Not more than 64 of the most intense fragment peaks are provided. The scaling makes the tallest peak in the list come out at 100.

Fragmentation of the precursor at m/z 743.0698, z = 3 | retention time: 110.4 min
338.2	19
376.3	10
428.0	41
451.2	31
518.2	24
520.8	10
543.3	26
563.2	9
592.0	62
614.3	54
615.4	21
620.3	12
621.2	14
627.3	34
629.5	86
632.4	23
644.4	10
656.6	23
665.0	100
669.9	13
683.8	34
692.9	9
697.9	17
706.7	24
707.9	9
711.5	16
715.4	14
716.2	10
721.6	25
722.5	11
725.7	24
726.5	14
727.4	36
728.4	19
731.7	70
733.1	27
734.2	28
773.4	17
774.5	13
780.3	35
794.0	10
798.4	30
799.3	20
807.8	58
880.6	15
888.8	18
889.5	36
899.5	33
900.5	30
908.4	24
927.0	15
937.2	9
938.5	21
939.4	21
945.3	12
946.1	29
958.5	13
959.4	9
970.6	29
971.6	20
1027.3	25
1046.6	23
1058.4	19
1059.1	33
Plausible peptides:
1. [+229.1629]-SIITEGQGNQATALYLYR	0.90
Formula: C96[13C]4H160N25[15N]O31
Monoisotopic mass: 2226.1847 Da
Precursor mass error: +1.3 ppm
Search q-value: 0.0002
Order taken from the database: S1-I3, G6-Q7, G8-Q10
Explained peaks: y2 338.2 | y3 451.2 | b3 543.3 | y4 614.3 | y4 M+1 615.4 | b10(2+) 629.5 | b4 644.4 | b11(2+) 665.0 | b12(2+) 715.4 | y5 727.4 | y5 M+1 728.4 | b5 773.4 | y6-H2O 780.3 | y6 798.4 | b14(2+) 807.8 | y7 899.5 | b7 958.5 | b7 M+1 959.4 | y8 970.6 | y8 M+1 971.6 | b17(2+) 1027.3

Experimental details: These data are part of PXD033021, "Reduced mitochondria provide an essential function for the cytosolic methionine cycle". The origin of the sample is Paratrimastix pyriformis. The sample: material: cells; tmt channels: differential centrifugation subcellular fractions (LOPIT). Proteins were subjected to digestion with trypsin. The peptide ions were fragmented by CID; the mass spectrometer was Orbitrap Fusion. Fragments were measured at unit resolution, so match them within 0.5 m/z.